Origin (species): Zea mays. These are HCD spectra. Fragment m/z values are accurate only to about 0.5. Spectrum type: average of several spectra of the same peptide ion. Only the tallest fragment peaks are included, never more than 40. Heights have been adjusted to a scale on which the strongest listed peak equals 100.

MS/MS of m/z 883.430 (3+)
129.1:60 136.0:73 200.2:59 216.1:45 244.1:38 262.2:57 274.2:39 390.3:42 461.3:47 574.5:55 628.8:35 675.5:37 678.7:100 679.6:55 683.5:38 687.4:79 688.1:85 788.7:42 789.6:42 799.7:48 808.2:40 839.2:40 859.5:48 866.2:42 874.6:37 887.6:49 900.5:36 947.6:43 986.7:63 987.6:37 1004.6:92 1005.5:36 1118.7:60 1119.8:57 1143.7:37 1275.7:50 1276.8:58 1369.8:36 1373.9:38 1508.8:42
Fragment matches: 262.2 -> y2 +SR; 390.3 -> y3 +Q; 461.3 -> y4 +A; 574.5 -> y5 +L; 675.5 -> y6 +T; 789.6 -> y7 +N; 947.6 -> y9 +GT; 1004.6 -> y10 +G; 1118.7 -> y11 +N; 1276.8 -> y13 +GT; 788.7 -> y16++ +SDP; 216.1 -> b2 +SK; 887.6 -> b8; 986.7 -> b9 +V; 1275.7 -> b12 +SSD; 1143.7 -> b11-NH3; 1005.5 -> y10 isotope
Best candidate: SKDEISQVVSSDPGTNGGTNTLAQSR
How sure: confident
Modified residues: none | Chemical formula: C106H178N34O45 | Theoretical neutral mass: 2647.2685 Da | Matched intensity: 42% | Order not shown by the fragments: S1-K2, D3-V8, S11-D12, G14-T15, G18-T19, S25-R26